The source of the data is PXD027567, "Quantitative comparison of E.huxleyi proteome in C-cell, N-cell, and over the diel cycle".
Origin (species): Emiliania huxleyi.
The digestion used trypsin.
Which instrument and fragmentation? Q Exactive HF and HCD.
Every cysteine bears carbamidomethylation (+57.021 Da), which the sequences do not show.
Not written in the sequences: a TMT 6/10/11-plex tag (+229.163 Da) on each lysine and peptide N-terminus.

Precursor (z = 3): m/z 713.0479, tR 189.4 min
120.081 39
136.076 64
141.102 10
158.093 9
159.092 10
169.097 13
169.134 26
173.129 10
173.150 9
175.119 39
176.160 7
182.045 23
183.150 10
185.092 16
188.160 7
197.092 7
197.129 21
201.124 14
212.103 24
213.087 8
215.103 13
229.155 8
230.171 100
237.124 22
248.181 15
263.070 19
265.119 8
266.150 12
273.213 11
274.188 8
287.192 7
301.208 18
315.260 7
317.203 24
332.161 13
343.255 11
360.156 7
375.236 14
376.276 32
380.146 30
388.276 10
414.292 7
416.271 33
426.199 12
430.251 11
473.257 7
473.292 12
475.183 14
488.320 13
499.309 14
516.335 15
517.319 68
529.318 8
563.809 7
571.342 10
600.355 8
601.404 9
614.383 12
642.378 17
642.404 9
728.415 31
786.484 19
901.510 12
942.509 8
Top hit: SVTPNVDM(ox)FDGGALLTVR (near certain, 99%)
Modified residues: oxidation on M8; Formula: C90[13C]4H154N23[15N]O30S; Calculated monoisotopic mass: 2136.1088 Da; Cleavages seen: 12 of 17; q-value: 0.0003; Source protein: C2 domain-containing protein (EMIHUDRAFT_111026, R1FHL7); Protein positions: 1033-1050; Measured neutral mass: 2136.122 Da
Matched peaks: 175.119 = y1, 274.188 = y2, 375.236 = y3, 488.320 = y4, 601.404 = y5, 301.208 = y5^2, 786.484 = y8, 901.510 = y9, 317.203 = b1, 416.271 = b2, 517.319 = b3, 728.415 = b5, 942.509 = b7, 158.093 = y1-NH3, 499.309 = b3-H2O, 388.276 = a2, 426.199 = int(PNVD), 120.081 = Imm-F, 230.171 = whole tag